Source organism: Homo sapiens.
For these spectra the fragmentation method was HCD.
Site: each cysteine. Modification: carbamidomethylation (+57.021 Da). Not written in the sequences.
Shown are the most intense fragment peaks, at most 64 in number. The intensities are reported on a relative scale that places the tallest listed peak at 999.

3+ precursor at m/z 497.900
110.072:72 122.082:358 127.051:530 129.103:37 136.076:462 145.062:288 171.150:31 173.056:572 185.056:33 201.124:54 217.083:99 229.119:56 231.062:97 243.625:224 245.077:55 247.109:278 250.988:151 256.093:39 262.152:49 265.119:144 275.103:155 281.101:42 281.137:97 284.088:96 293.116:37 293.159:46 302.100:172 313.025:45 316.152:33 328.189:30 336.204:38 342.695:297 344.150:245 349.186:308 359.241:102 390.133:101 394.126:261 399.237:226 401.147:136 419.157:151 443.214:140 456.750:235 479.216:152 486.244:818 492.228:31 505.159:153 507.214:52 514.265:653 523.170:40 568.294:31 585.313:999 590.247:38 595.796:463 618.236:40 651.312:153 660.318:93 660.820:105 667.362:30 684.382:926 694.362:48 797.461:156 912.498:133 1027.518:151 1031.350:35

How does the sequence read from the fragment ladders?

The precursor appears at m/z 497.900 with charge 3+; its neutral mass is 1490.678 Da.

Stepping through the y ions from the C-terminus, beginning from water plus a proton (19.018):
y2 262.152: +243.134 = a gap that may be D + K, or R + S (this step gives no order)
y3 349.186: +87.034 = S
y4 486.244: +137.058 = H
y5 585.313: +99.069 = V
y6 684.382: +99.069 = V
y7 797.461: +113.079 = L/I
y8 912.498: +115.037 = D
y9 1027.518: +115.020 = D
Delta mass, final y ion to intact peptide (MH+): 464.17 = a stretch of undetermined residues

We read the b series from the N-terminus, starting from a proton (1.007):
b2 173.056: +172.049 = a gap that may be D + G (this step gives no order)
b3 302.100: +129.044 = E

Between the cleavages of b 302.100 and y 1027.518, by the precursor mass: 163.07 = Y

These steps get as far as [172.049]EYDDLVVHS[243.134], leaving the gaps open. I and L are not distinguished.

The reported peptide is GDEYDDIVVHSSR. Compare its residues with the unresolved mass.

172.049 = GD (calculated 172.048)
243.134 = SR (calculated 243.133)
Total: 1490.664 Da calculated, 1490.678 Da from the precursor.

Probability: 99%
What each peak is: 585.313 (y5), 684.382 (y6), 486.244 (y4), 514.265 (y9^2+), 173.056 (b2), 595.796 (y10^2+), 136.076 (imm Y), 349.186 (y3), 342.695 (y6^2+), 145.062 (a2), 394.126 (int YDD), 344.150 (int DDI), 456.750 (y8^2+), 399.237 (y7^2+), 243.625 (y4^2+), 302.100 (b3), 797.461 (y7), 275.103 (int EY-18), 651.312 (y11-18^2+), 1027.518 (y9), 265.119 (int EY-28), 443.214 (int DDIV), 912.498 (y8), 660.820 (y11^2+ M+1), 217.083 (int DE-28), 231.062 (int DD), 284.088 (b3-18), 660.318 (y11^2+), 110.072 (imm H), 229.119 (int DI), 245.077 (int DE), 201.124 (int DI-28), 507.214 (int YDDI), 262.152 (y2), 293.159 (y5^2+), 523.170 (int DEYD), 336.204 (int VVH), 293.116 (int EY), 328.189 (int DIV)